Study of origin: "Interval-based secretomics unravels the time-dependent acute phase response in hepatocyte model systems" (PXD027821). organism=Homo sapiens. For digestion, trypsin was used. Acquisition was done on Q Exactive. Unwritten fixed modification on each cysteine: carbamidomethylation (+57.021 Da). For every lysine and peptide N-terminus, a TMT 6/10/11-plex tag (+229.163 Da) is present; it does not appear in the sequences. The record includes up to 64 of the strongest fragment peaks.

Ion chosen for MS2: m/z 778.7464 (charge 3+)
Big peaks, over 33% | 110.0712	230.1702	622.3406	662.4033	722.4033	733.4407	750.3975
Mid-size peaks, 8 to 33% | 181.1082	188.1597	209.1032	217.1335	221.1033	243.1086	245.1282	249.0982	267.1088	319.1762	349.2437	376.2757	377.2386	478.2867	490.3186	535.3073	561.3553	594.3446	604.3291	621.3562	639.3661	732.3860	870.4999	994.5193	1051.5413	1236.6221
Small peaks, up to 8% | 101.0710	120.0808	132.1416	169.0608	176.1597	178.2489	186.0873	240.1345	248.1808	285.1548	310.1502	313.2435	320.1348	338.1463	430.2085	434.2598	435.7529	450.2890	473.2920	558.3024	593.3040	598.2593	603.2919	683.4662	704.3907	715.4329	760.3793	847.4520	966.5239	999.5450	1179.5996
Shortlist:
#1 FTGSQPFGQGVEHATANK (99%)
Chemical formula: C98[13C]8H162N26[15N]2O31
Precursor error: +0.2 ppm
Intensity explained: 86%
From protein: Thrombospondin-1 (THBS1, P07996)
Organism: Homo sapiens
Fragment annotation:
101.07  Imm-Q
110.07  Imm-H
120.08  Imm-F
181.11  HA-CO internal
186.09  GQ internal
209.10  HA internal
217.13  PF-CO internal
230.17  intact tag
243.11  GQG internal
245.13  PF internal
249.10  EH-H2O internal
267.11  EH internal
285.15  QGV internal
310.15  HAT internal
320.13  EHA-H2O internal
338.15  EHA internal
349.24  a1
376.28  y1
377.24  b1
430.21  QPFG internal
435.75  y6²⁺
450.29  a2
473.29  y2-NH3
478.29  b2
490.32  y2
535.31  b3
561.36  y3
594.34  a4
604.33  b4-H2O
622.34  b4
662.40  y4
715.43  y5-H2O
722.40  a5
732.39  b5-H2O
733.44  y5
750.40  b5
847.45  b6
870.50  y6
966.52  a7
994.52  b7
999.55  y7
1051.54  b8
1179.60  b9
1236.62  b10